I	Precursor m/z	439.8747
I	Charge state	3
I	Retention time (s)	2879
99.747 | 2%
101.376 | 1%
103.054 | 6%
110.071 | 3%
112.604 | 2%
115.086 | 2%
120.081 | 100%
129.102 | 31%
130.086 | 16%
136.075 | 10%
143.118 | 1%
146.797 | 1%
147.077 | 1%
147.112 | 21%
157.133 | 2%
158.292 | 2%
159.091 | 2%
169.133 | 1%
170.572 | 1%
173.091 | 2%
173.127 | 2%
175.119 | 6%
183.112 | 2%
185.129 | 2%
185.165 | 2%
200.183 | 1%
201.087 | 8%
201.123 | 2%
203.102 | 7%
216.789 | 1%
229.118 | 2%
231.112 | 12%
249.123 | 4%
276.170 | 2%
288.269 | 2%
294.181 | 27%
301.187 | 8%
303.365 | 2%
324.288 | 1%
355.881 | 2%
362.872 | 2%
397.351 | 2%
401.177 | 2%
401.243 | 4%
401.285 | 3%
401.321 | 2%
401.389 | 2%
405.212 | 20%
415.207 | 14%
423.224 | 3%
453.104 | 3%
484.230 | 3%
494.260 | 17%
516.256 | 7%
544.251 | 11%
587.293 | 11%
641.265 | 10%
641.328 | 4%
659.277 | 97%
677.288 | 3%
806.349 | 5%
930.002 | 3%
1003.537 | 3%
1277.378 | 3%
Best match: EFREDFAEFK (near certain)
Modifications: none
Molecular formula: C61H84N14O19
Monoisotopic mass: 1316.6037 Da
Backbone bonds with an ion: 5 of 9
Identified fragments: 120.081 is immonium F, 129.102 is y1-H2O, 130.086 is y1-NH3, 147.112 is y1, 173.091 is internal-AE-CO, 201.087 is internal-AE, 249.123 is a2, 276.170 is y2-H2O, 294.181 is y2, 401.177 is internal-RED, 405.212 is y3-H2O, 415.207 is b3-H2O, 423.224 is y3, 494.260 is y4, 544.251 is b4-H2O, 641.328 is y5, 659.277 is b5-H2O, 677.288 is b5, 806.349 is b6-H2O

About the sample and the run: This sample is of Schistosoma mansoni origin. Dissected worm fragments were sonicated, denatured with RapiGest, reduced, alkylated and trypsin-digested; 700 ng of peptides per run were separated over a 90 min gradient on a Q Exactive HF in positive mode with Top16 DDA. Sample conditions: material: esophageal fragment of adult worm; time: adult, 45 days after mouse infection. The digesting enzyme was trypsin. MS used: Q Exactive HF.